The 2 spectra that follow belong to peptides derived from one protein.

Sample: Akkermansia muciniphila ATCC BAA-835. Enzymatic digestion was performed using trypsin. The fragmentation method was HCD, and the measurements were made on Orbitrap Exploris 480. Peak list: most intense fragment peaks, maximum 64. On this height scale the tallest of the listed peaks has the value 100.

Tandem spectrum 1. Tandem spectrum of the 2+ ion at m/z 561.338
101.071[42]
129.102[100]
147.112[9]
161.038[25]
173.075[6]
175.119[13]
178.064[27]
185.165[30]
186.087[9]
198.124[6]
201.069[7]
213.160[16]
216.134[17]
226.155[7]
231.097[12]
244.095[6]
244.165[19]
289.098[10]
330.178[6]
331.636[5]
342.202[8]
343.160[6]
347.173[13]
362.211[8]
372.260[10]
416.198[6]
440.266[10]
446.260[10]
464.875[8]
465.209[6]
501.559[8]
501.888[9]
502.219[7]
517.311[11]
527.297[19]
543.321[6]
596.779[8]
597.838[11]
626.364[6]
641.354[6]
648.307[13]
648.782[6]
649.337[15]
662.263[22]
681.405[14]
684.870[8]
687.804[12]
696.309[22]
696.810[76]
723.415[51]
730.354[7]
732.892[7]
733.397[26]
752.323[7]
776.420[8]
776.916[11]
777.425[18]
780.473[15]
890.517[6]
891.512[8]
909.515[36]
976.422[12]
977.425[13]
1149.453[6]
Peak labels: y1 = 147.112; y3 = 372.260; y6 = 681.405; y7 = 780.473; y8 = 909.515; b2 = 213.160; b3 = 342.202; y1-18 = 129.102; y8-18 = 891.512; y8-18^2 = 446.260; a2 = 185.165
Top candidate: LVEVATHPKK
How sure: 0.95
Probably co-isolated: CGQPCSKGEKPCDCPK/3 at m/z 560.57, with b2 = 161.038; y2 = 244.165; b3 = 289.098; y3 = 347.173; y6 = 662.263; y9 = 976.422

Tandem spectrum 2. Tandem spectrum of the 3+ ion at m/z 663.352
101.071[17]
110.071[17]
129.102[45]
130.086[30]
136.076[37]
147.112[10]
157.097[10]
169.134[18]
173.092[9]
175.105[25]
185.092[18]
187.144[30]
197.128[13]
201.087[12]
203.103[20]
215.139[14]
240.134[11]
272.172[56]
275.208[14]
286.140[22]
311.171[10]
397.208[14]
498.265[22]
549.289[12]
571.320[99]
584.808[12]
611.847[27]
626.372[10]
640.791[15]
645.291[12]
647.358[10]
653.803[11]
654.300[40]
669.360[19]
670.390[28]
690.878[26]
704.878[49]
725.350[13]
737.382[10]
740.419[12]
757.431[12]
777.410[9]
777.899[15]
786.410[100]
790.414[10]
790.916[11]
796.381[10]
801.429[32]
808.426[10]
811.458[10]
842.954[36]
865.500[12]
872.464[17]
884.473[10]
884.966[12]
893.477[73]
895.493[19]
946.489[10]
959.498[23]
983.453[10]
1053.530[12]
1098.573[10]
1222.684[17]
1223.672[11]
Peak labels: y1 = 147.112; y2 = 275.208; y6 = 757.431; y11^2 = 669.360; y12^2 = 704.878; y13^2 = 786.410; y14^2 = 842.954; y15^2 = 893.477; b2 = 203.103; y1-18 = 129.102; y1-17 = 130.086; y13-18^2 = 777.410; y13-17^2 = 777.899; y15-18^2 = 884.473; y15-17^2 = 884.966; b2-18 = 185.092; b3-18 = 286.140; int. TL-28 = 187.144; int. TL-18 = 197.128; int. TL = 215.139; imm. H = 110.071; imm. Y = 136.076
Top candidate: TTTLYACLNHINRPDKK
How sure: 0.99

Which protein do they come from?
Type II secretion system protein E (Amuc_1586, B2ULL9).

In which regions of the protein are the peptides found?
LVEVATHPKK (198-207), TTTLYACLNHINRPDKK (309-325).

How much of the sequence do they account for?
5% coverage, from 27 of 546 residues.